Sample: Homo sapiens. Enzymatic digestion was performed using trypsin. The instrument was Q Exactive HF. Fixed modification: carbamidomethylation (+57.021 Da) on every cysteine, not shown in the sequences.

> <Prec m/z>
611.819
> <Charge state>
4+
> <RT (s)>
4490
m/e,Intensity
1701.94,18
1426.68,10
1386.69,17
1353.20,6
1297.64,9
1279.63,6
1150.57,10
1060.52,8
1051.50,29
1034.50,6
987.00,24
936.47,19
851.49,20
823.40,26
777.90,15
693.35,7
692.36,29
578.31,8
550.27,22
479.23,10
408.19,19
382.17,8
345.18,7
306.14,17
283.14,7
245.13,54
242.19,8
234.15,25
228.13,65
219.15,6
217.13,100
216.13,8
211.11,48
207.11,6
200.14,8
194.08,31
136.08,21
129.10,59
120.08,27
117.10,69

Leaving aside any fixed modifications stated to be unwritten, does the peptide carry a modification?
No, none to report.

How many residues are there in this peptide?
21 residues in total.

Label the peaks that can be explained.
234.15 y2+ | 578.31 y5+ | 692.36 y6+ | 823.40 y7+ | 936.47 y8+ | 1051.50 y9+ | 1150.57 y10+ | 1297.64 y11+ | 1426.68 y12+ | 777.90 y13++ | 987.00 y17++ | 1060.52 y18++ | 228.13 b2+ | 129.10 y1-H2O+ | 216.13 y2-H2O+ | 345.18 y3-H2O+ | 1034.50 y9-NH3+ | 1279.63 y11-H2O+ | 211.11 b2-NH3+ | 200.14 a2+ | 217.13 int. PF-CO | 242.19 int. LK | 245.13 int. PF | 306.14 int. YAA | 382.17 int. FYA | 408.19 int. PFY | 479.23 int. PFYA | 550.27 int. PFYAA | 120.08 Imm-F | 136.08 Imm-Y

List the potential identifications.
VQPFYAALKEFVDLMNSKESK, very strong